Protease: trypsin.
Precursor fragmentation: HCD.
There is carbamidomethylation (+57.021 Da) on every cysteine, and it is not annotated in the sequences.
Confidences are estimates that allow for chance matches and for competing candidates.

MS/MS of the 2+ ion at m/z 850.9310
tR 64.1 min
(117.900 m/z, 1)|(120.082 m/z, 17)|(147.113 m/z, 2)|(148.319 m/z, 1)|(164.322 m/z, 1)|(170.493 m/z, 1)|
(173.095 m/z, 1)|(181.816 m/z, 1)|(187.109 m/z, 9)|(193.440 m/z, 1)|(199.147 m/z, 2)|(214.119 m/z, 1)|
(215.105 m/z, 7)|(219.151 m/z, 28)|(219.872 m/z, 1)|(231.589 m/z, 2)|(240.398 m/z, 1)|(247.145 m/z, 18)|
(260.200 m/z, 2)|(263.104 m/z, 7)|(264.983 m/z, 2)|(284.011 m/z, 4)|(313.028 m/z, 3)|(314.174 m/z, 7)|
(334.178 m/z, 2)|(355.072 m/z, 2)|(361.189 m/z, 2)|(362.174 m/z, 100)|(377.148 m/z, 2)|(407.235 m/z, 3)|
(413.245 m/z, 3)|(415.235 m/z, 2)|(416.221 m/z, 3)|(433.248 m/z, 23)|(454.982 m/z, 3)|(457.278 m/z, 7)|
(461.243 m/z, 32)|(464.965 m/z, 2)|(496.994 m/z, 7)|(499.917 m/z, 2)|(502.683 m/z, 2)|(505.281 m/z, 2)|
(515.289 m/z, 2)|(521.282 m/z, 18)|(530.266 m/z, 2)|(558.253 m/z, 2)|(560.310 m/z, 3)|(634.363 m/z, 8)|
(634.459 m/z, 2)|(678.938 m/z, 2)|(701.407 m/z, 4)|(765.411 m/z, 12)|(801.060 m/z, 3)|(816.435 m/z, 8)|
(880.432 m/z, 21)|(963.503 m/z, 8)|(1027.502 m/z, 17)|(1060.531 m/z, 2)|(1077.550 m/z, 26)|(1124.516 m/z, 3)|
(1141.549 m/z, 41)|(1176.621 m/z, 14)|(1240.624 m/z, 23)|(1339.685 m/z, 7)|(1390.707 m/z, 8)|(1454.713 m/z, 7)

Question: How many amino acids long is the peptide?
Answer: Number of residues: 14.

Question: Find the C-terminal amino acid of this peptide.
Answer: Lysine, written K.

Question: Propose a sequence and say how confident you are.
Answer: VFDVVNFDMINM[Oxidation]LK
Confidence: 99%

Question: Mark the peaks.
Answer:
- imm F, 120.08
- y1, 147.11
- int DV-CO, 187.11
- int VV, 199.15
- int VN, 214.12
- int DV, 215.11
- a2, 219.15
- b2, 247.15
- y2, 260.20
- int FD, 263.10
- int DVV, 314.17
- a3, 334.18
- int VNF, 361.19
- b3, 362.17
- int NFD, 377.15
- y3, 407.24
- a4, 433.25
- y4-CH4SO, 457.28
- b4, 461.24
- y4, 521.28
- b5, 560.31
- y5, 634.36
- y6-CH4SO, 701.41
- y6, 765.41
- y7-CH4SO, 816.44
- y7, 880.43
- y8-CH4SO, 963.50
- y8, 1027.50
- y9-CH4SO, 1077.55
- y9-NH3, 1124.52
- y9, 1141.55
- y10-CH4SO, 1176.62
- y10, 1240.62
- y11, 1339.69
- y12-CH4SO, 1390.71
- y12, 1454.71